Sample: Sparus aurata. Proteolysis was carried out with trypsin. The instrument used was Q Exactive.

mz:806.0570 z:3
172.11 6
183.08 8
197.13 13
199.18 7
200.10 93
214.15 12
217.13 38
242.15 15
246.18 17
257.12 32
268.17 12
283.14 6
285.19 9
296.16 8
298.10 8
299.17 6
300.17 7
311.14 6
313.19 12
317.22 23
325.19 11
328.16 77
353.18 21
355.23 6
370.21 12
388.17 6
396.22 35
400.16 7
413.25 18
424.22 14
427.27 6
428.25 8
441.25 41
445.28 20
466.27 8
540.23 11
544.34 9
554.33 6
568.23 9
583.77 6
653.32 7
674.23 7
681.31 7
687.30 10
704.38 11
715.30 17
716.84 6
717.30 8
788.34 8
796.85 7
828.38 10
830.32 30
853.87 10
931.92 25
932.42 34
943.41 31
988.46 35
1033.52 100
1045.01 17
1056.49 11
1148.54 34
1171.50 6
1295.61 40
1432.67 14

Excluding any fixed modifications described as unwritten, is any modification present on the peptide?
Affirmative: carbamidomethylation on C10 and carbamidomethylation on C17.

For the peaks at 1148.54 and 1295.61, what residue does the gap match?
The two peaks differ by 147.07; this matches phenylalanine (F), residue mass 147.07.

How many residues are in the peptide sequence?
22 amino acid residues.

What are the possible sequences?
AGAQIIGVNC(cam)HFDPMTC(cam)VQAVK
Posterior probability: 99%

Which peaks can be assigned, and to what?
172.11 = a3; 200.10 = b3; 214.15 = internal-QI-CO; 242.15 = internal-QI; 246.18 = y2; 257.12 = internal-GAQ; 298.10 = internal-C(cam)H; 299.17 = internal-VQA; 300.17 = a4; 311.14 = b4-NH3; 313.19 = internal-AQI; 317.22 = y3; 328.16 = b4; 355.23 = internal-QII; 370.21 = internal-GAQI; 388.17 = internal-C(cam)VQ; 400.16 = internal-HFD; 413.25 = a5; 424.22 = b5-NH3; 427.27 = y4-H2O; 428.25 = y4-NH3; 441.25 = b5; 445.28 = y4; 544.34 = y5; 554.33 = b6; 704.38 = y6; 716.84 = y12++; 788.34 = y13-NH3++; 796.85 = y13++; 853.87 = y14++; 931.92 = y16++; 932.42 = y16++ 13C; 988.46 = y17++; 1033.52 = y9; 1045.01 = y18++; 1148.54 = y10; 1295.61 = y11; 1432.67 = y12

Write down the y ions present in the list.
y2, y3, y4, y5, y6, y9, y10, y11, y12, y13, y14, y16, y17 and y18.

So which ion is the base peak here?
It is y9 at m/z 1033.52: the last 9 residues (PMTCVQAVK), charge 1+.